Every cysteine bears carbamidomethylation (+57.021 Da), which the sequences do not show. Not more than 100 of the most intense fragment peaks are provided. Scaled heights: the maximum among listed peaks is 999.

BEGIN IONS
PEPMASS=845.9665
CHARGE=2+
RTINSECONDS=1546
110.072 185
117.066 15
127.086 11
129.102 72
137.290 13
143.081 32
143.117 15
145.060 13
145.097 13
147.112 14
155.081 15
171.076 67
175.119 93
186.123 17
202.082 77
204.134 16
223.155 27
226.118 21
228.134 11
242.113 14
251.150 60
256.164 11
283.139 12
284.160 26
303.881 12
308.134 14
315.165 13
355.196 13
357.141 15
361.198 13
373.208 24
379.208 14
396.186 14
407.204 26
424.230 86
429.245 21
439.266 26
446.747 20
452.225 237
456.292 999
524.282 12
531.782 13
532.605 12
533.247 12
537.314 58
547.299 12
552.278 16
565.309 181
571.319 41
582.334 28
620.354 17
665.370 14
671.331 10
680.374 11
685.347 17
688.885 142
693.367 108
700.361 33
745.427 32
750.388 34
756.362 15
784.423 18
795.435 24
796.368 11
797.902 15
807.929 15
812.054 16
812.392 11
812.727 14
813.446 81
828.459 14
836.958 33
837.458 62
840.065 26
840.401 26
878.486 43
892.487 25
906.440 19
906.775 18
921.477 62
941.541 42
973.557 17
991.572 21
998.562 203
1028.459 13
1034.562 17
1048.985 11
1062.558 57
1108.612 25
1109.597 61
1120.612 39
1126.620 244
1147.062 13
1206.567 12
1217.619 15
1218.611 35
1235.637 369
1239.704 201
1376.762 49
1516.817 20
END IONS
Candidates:
- SNIHLQGKLEDPAIR [99%]
Calculated mass: 1689.9162 Da; Precursor mass error: +1.3 ppm; Intensity explained: 79%; Bond coverage: 11 of 14; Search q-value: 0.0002; Protein match: Ryanodine receptor 2 (RYR2, Q92736); Order not shown by the fragments: S1-N2, P12-I14
Assignments: 175.119 -> y1+ +R, 456.292 -> y4+ +PAI, 571.319 -> y5+ +D, 700.361 -> y6+ +E, 813.446 -> y7+ +L, 941.541 -> y8+ +K, 998.562 -> y9+ +G, 1126.620 -> y10+ +Q, 1239.704 -> y11+ +L, 620.354 -> y11++, 1376.762 -> y12+ +H, 688.885 -> y12++, 745.427 -> y13++ +I, 202.082 -> b2+ +SN, 315.165 -> b3+ +I, 452.225 -> b4+ +H, 565.309 -> b5+ +L, 693.367 -> b6+ +Q, 750.388 -> b7+ +G, 878.486 -> b8+ +K, 991.572 -> b9+ +L, 1120.612 -> b10+ +E, 1235.637 -> b11+ +D, 1516.817 -> b14+ +PAI, 439.266 -> y4-NH3+, 795.435 -> y7-H2O+, 1108.612 -> y10-H2O+, 1109.597 -> y10-NH3+, 680.374 -> y12-NH3++, 547.299 -> b5-H2O+, 973.557 -> b9-H2O+, 1217.619 -> b11-H2O+, 1218.611 -> b11-NH3+, 424.230 -> a4+, 537.314 -> a5+, 665.370 -> a6+, 836.958 -> parent-H2O++, 837.458 -> parent-NH3++, 186.123 -> int GK, 223.155 -> int IH-CO, 228.134 -> int NI, 251.150 -> int IH, 379.208 -> int HLQ, 110.072 -> imm H

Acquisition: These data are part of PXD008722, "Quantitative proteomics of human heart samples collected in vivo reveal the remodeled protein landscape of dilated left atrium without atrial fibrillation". Origin (species): Homo sapiens. Sample conditions: material: right atrium biopsy; clinical group: mitral valve regurgitation; fraction: 7. Protease used: trypsin. Instrument used: Q Exactive. Fragmentation used: HCD.